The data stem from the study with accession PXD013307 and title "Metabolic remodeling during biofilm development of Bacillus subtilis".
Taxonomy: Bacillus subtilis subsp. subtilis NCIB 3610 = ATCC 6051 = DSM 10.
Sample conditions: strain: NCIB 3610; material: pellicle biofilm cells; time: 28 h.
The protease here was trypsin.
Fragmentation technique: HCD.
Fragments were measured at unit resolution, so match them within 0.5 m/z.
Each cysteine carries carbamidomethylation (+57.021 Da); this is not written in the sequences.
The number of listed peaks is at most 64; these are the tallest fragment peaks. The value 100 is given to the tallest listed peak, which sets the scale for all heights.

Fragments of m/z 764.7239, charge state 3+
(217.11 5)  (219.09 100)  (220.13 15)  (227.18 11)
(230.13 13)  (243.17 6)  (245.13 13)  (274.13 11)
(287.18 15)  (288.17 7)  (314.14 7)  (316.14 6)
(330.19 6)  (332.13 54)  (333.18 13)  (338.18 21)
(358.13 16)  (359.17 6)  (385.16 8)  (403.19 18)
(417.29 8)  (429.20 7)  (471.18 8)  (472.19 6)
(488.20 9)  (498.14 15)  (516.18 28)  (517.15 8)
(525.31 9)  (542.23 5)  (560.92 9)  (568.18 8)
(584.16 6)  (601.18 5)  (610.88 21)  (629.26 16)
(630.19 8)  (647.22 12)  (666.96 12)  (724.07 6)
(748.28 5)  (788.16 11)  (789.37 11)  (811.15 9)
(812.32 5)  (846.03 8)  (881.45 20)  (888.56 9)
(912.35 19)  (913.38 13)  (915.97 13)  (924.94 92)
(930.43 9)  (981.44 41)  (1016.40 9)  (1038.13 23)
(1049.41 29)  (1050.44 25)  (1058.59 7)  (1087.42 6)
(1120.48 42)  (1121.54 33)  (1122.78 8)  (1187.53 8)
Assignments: b2 219.09 | b3-H2O 314.14 | b3 332.13 | y2 338.18 | a4 417.29 | y8^2 525.31 | y9^2 560.92 | y4 568.18 | y10-H2O^2 601.18 | y11^2 666.96 | y13^2 788.16 | y7 912.35 | y16^2 924.94 | y17^2 981.44 | y8 1049.41 | y9 1120.48 | y9 iso1 1121.54
Sequence: FALISADELIVAHTNETEYR 98%
Mass error: +2.8 ppm; Matched intensity: 49%; Cleavages seen: 10 of 19; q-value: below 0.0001; Residues whose order the peaks leave open: F1-A2, S5-D7, E8-L9, I10-V11, T14-E16, T17-E18, Y19-R20